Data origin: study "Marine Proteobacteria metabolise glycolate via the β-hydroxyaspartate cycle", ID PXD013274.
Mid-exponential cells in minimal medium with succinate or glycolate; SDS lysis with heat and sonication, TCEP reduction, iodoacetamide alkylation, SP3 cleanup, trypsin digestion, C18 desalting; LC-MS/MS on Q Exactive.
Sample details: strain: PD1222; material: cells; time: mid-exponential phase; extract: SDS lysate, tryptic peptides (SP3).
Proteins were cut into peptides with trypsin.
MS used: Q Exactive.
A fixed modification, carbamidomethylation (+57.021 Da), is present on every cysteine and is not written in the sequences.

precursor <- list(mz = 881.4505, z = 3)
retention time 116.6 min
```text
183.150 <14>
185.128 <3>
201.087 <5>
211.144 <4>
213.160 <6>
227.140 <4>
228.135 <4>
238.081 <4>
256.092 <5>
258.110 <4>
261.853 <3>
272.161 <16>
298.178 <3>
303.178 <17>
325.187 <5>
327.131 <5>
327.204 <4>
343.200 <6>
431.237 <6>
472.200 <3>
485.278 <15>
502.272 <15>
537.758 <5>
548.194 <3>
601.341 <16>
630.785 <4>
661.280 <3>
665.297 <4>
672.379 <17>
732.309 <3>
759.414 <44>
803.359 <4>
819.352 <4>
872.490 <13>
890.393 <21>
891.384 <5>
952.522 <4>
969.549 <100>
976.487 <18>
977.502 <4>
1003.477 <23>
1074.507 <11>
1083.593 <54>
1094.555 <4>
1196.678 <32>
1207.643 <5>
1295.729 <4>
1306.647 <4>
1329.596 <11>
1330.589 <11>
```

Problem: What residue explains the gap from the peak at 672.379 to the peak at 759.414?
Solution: Spacing 87.035 -> serine (S), residue mass 87.032.

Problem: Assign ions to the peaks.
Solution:
303.178,y3 +GAR
431.237,y4 +Q
502.272,y5 +A
601.341,y6 +V
672.379,y7 +A
759.414,y8 +S
872.490,y9 +L
969.549,y10 +P
485.278,y10^2+
1083.593,y11 +N
1196.678,y12 +L
1295.729,y13 +V
272.161,b3 +TAV
343.200,b4 +A
819.352,b9
890.393,b10 +A
1003.477,b11 +I
1074.507,b12 +A
952.522,y10-NH3
325.187,b4-H2O
1329.596,b15-H2O
183.150,internal-PL-CO
185.128,internal-AI
201.087,internal-AE
211.144,internal-PL
213.160,internal-VL
228.135,internal-LN
258.110,internal-AEG
298.178,internal-PLS
327.204,internal-VLN
1330.589,b15-H2O isotope

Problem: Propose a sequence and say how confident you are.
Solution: {"TAVAGGCAMAIAEGSVLNPLSAVAQGAR": "99%"}